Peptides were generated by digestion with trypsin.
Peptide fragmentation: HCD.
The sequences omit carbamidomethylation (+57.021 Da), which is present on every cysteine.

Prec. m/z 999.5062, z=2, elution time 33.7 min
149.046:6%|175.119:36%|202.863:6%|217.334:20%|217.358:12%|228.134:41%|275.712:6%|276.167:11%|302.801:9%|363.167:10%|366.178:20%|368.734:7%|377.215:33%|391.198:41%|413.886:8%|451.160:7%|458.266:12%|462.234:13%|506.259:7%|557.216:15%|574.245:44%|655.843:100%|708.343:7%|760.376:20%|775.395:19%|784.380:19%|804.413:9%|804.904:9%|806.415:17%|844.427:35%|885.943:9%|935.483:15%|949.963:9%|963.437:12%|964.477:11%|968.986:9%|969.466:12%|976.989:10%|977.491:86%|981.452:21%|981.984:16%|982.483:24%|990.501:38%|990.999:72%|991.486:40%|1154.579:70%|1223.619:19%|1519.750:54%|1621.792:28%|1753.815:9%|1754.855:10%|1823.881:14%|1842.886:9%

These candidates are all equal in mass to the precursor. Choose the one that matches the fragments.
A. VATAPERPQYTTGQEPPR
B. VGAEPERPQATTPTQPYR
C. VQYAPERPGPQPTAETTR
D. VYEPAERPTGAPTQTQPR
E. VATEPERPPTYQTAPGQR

Option C, VQYAPERPGPQPTAETTR. Matched b and y ion counts: 4 for A, 6 for B, 17 for C, 3 for D and 4 for E.

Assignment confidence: confident
Ions assigned: 175.119 -> y1 | 228.134 -> b2 | 276.167 -> y2 | 363.167 -> int. QYA | 377.215 -> y3 | 391.198 -> b3 | 462.234 -> b4 | 506.259 -> y4 | 655.843 -> y12++ | 760.376 -> y14-NH3++ | 775.395 -> y7 | 804.413 -> y15++ | 844.427 -> b7 | 885.943 -> y16++ | 949.963 -> y17++ | 982.483 -> y9-H2O | 990.501 -> precursor-H2O++ | 990.999 -> precursor-NH3++ | 1154.579 -> y11 | 1223.619 -> b11 | 1519.750 -> y14-NH3 | 1621.792 -> b15 | 1823.881 -> b17